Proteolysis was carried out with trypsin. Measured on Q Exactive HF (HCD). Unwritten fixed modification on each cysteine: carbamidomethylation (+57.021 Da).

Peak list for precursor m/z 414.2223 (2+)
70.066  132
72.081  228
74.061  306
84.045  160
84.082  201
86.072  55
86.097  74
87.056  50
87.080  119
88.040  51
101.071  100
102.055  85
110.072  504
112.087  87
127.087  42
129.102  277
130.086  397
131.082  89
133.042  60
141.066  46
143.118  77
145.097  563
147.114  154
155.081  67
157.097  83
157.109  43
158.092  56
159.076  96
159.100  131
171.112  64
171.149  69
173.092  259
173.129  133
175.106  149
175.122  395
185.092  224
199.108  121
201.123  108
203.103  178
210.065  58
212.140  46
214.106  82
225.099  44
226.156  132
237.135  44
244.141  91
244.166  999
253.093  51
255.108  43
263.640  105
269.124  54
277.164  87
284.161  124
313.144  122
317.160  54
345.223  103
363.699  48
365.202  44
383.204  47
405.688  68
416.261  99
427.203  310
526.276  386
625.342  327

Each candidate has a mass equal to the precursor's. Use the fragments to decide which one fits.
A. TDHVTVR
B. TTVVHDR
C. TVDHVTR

Answer: B (TTVVHDR).

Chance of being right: 0.99
Matched peaks: 110.07 [immonium H] | 175.12 [y1] | 526.28 [y4] | 625.34 [y5] | 427.20 [y3] | 74.06 [a1] | 72.08 [immonium V] | 185.09 [b2-H2O] | 203.10 [b2] | 175.11 [a2] | 284.16 [b3-H2O] | 263.64 [y4²⁺] | 112.09 [immonium R-NH3] | 158.09 [y1-NH3] | 88.04 [immonium D] | 363.70 [y6²⁺] | 157.11 [y1-H2O]